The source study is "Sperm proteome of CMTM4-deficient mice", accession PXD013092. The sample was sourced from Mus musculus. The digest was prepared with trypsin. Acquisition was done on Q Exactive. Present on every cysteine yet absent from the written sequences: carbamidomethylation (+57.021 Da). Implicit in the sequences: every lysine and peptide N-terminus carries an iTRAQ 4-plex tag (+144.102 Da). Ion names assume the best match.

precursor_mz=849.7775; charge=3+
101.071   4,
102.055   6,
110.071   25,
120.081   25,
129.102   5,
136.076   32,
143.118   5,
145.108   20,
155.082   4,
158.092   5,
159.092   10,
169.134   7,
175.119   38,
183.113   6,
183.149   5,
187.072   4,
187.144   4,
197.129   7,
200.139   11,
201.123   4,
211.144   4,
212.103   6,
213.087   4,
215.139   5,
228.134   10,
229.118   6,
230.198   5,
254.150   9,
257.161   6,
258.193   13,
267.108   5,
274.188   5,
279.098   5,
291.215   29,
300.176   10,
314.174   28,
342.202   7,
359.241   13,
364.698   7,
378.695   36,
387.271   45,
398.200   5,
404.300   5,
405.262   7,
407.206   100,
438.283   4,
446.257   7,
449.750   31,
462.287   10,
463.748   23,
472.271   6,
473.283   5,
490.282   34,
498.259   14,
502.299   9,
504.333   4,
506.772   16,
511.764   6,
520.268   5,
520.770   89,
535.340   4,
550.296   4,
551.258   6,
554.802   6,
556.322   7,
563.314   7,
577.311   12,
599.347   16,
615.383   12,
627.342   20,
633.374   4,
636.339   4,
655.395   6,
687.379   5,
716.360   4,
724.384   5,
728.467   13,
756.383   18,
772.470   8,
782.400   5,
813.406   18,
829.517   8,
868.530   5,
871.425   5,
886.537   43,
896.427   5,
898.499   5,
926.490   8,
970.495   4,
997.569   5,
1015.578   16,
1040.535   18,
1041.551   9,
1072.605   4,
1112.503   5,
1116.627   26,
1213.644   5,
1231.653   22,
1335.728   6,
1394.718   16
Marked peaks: y1 +R (175.119), y2 +V (274.188), y3 +L (387.271), y4 +D (502.299), y5 +L (615.383), y6 +L (728.467), y7 +T (829.517), y8 +G (886.537), y9 +E (1015.578), y10 +T (1116.627), y11 +D (1231.653), y12 +Y (1394.718), b1 +I (258.193), b2 +T (359.241), b3 +M (490.282), b4 +H (627.342), b4(2+) (314.174), b5 +E (756.383), b5(2+) (378.695), b6 +G (813.406), b6(2+) (407.206), b7 +L (926.490), b7(2+) (463.748), b8 +N (1040.535), b8(2+) (520.770), b9(2+) +I (577.311), b11(2+) +YD (716.360), y1-NH3 (158.092), y2-NH3 (257.161), y8-H2O (868.530), y9-H2O (997.569), y11-H2O (1213.644), b3-H2O (472.271), b6-H2O(2+) (398.200), b8-H2O(2+) (511.764), a1 (230.198), a3 (462.287), a4 (599.347), a7 (898.499), EG internal (187.072), TL-CO internal (187.144), TL-H2O internal (197.129), LN-CO internal (200.139), LD-CO internal (201.123), TL internal (215.139), LN internal (228.134), LD internal (229.118), HE internal (267.108), YD internal (279.098), LLD internal (342.202), imm E (102.055), imm H (110.071), imm Y (136.076), whole tag (145.108)
Top hit: ITMHEGLNIYDTEGTLLDLVR
Confidence: 0.99
Bond coverage: 20 of 20
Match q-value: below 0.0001
Protein's organism: Mus musculus
Observed mass: 2546.311 Da